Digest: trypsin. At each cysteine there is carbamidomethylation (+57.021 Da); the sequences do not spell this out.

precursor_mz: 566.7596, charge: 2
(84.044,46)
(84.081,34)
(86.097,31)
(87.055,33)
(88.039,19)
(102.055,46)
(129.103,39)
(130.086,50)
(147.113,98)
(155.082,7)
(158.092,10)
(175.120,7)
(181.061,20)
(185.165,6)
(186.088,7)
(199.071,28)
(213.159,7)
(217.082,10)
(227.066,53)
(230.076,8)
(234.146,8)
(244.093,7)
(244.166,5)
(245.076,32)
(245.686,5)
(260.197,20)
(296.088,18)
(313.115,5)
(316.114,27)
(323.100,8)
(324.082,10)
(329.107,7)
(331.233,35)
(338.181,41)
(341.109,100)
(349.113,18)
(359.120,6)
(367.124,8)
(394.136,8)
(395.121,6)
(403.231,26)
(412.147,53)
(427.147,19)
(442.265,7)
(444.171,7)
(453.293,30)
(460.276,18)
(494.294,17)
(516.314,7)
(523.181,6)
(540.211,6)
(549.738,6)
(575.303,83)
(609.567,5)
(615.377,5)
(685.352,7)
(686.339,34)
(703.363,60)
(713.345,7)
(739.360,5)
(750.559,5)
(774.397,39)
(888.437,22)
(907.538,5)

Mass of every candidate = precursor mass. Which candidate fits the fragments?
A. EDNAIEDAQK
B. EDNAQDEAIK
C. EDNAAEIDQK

It's B: EDNAQDEAIK. The b and y ions that match come to 6 for A, 10 for B and 6 for C.

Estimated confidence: near certain, 99%
Annotated peaks: 341.109 = b3-H2O, 147.113 = y1, 575.303 = y5, 703.363 = y6, 412.147 = b4-H2O, 227.066 = b2-H2O, 130.086 = y1-NH3, 102.055 = a1, 84.044 = Imm-E-H2O, 774.397 = y7, 129.103 = y1-H2O, 331.233 = y3, 686.339 = y6-NH3, 84.081 = Imm-K-NH3, 87.055 = Imm-N, 245.076 = b2, 86.097 = Imm-L/I, 316.114 = DEA internal, 888.437 = y8, 260.197 = y2, 88.039 = Imm-D, 460.276 = y4, 158.092 = NA-CO internal, 217.082 = a2, 230.076 = DN internal, 685.352 = y6-H2O, 442.265 = y4-H2O, 186.088 = NA internal, 244.093 = QD internal, 444.171 = AQDE internal, 359.120 = b3, 540.211 = b5-H2O